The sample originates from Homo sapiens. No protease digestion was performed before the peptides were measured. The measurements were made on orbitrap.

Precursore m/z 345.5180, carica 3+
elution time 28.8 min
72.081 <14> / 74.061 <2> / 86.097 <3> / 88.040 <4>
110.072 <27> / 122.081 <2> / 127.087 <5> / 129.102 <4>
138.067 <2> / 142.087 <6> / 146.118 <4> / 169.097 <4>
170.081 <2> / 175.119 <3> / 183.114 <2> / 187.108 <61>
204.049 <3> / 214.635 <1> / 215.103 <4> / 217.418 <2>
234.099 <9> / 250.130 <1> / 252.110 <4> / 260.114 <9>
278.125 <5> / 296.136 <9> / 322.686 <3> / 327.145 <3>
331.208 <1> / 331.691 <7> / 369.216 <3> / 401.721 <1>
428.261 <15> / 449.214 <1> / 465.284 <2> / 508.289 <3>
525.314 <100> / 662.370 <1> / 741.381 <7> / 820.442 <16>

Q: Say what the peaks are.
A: 175.119 -> y1 +R; 331.208 -> y3 +VG; 428.261 -> y4 +P; 214.635 -> y4(2+); 525.314 -> y5 +P; 662.370 -> y6 +H; 331.691 -> y6(2+); 820.442 -> y8 +GT; 215.103 -> b2 +DV; 508.289 -> y5-NH3; 401.721 -> y8-H2O(2+); 88.040 -> a1; 187.108 -> a2; 278.125 -> int. GTH-H2O; 296.136 -> int. GTH; 72.081 -> imm(V); 74.061 -> imm(T); 110.072 -> imm(H)

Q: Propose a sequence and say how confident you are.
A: DVGTHPPVGR, probability 0.99

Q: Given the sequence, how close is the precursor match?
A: Calculation gives m/z 345.5174, hence an error of +1.6 ppm.

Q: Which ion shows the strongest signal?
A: What appears at m/z 525.314 is y5, namely the last 5 residues (PPVGR), charge 1+.